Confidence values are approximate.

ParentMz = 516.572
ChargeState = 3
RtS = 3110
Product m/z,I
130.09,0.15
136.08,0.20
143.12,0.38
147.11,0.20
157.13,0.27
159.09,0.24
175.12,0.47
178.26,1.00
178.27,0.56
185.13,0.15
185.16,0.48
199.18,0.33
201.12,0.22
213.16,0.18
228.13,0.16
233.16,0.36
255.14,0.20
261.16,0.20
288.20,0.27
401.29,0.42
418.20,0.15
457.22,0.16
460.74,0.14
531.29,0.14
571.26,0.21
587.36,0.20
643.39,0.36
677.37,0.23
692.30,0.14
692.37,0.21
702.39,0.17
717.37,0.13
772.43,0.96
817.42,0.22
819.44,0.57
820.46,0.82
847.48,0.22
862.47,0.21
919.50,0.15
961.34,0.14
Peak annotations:
- 175.12: y1
- 401.29: y3
- 288.20: y2
- 159.09: W immonium
- 817.42: y6
- 571.26: b5
- 587.36: y4
- 136.08: Y immonium
- 702.39: y5
- 457.22: b4
- 961.34: b8
Call: HYGVNC(cam)DDWLLR
Estimated confidence: 0.99
Modified residues: carbamidomethylation on C6
Monoisotopic mass: 1546.6987 Da
Intensity explained: 23%
Backbone bonds with an ion: 8 of 11
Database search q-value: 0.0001
Protein: Synaptojanin-1 (SYNJ1, A0A096NBU6)
Position in protein: 209-220
Precursor neutral mass: 1546.694 Da
Residues the ladder does not order: H1-V4

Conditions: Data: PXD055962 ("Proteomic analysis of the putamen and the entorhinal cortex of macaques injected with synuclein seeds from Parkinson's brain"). The digest was prepared with trypsin. Note that the data were acquired on Orbitrap Fusion Lumos with HCD fragmentation.